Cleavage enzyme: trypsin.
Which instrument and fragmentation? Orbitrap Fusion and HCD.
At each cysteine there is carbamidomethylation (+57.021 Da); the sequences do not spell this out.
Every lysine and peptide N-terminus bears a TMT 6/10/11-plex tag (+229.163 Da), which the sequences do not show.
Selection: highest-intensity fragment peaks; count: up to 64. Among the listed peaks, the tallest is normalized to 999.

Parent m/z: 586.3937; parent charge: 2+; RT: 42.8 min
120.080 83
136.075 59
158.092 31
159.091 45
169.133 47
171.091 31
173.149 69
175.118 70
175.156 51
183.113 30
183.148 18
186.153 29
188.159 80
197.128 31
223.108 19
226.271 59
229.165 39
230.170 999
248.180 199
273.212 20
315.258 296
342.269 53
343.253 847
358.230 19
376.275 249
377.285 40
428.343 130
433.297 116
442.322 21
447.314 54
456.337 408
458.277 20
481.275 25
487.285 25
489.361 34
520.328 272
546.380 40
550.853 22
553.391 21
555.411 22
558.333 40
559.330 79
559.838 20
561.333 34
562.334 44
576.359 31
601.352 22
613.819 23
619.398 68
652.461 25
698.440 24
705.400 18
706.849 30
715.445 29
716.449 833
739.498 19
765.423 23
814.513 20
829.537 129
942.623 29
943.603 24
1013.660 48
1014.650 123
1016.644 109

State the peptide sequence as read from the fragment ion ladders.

Precursor neutral mass is 1170.773 Da (m/z 586.3937, charge state 2+).

y series, read from the C-terminus, starting from water plus a proton (19.018):
y1 376.275: +357.257 = K(+229.16)
y2 433.297: +57.022 = G
y3 520.328: +87.031 = S
y4 619.398: +99.070 = V
y5 716.449: +97.051 = P
y6 829.537: +113.088 = L/I
Taking the last y ion from MH+ leaves 342.24 = L/I with the terminal +229.16

b series | from N-terminus | start H+ (1.007):
b1 343.253: +342.246 = L/I with the terminal +229.16
b2 456.337: +113.084 = L/I
b3 553.391: +97.054 = P
b4 652.461: +99.070 = V
b5 739.498: +87.037 = S
Delta (MH+ - H2O - last b): 414.27 = possibly G + K(+229.16)

The peptide in the match is LIPVSGK, at 1170.774 Da by calculation. Caveat: nothing in these steps tells L from I.

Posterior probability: 99%
Assigned peaks: tag ion 230.170 | b1 343.253 | y5 716.449 | b2 456.337 | a1 315.258 | y3 520.328 | y1 376.275 | a2 428.343 | y6 829.537 | y2 433.297 | y4 619.398 | int PV-CO 169.133 | int PV 197.128 | b4 652.461 | y5-H2O 698.440 | b3 553.391 | b5 739.498